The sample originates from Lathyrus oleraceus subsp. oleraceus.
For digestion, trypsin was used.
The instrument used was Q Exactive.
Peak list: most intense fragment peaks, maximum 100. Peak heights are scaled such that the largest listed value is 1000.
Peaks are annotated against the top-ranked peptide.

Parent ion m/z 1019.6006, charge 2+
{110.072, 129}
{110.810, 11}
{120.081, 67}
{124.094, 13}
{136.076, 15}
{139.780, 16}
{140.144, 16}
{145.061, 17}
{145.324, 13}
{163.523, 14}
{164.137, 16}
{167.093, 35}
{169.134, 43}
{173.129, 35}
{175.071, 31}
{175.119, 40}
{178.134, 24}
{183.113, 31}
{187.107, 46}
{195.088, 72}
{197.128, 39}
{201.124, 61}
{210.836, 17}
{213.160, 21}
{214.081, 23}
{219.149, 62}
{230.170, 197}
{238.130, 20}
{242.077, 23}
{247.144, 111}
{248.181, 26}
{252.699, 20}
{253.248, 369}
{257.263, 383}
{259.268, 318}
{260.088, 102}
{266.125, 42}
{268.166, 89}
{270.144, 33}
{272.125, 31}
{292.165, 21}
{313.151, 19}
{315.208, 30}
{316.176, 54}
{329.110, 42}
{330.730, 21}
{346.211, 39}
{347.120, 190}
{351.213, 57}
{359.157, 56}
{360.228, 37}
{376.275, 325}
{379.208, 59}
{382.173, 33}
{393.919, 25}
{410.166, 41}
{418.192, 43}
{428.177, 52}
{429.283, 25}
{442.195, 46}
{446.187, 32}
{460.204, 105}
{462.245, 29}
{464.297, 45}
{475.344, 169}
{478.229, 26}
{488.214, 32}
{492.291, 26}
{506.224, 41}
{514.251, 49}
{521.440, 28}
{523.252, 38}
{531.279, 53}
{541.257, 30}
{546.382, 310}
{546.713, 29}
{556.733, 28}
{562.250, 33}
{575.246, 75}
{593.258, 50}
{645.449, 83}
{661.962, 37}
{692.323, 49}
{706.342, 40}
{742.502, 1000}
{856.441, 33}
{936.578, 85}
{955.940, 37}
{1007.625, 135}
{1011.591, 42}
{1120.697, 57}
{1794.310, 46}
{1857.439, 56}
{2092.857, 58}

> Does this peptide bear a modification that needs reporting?
Yes, the peptide carries a TMT 6/10/11-plex tag on K18.

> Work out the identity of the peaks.
376.275  y1
475.344  y2
546.382  y3
645.449  y4
742.502  y5
936.578  y7
1007.625  y8
1120.697  y9
201.124  b2
460.204  b5
706.342  b7
183.113  b2-H2O
270.144  b3-H2O
442.195  b5-H2O
541.257  b6-H2O
173.129  a2
242.077  SGD-H2O internal
260.088  SGD internal
266.125  AGH internal
268.166  PVA internal
272.125  GDV internal
346.211  VFV internal
347.120  SSGD internal
359.157  SGDV internal
360.228  FVI internal
379.208  LAGH internal
110.072  Imm-H
120.081  Imm-F
230.170  cleaved tag

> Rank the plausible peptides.
LSSGDVFVILAGHPVAVK(+229.16)
ID confidence: 99%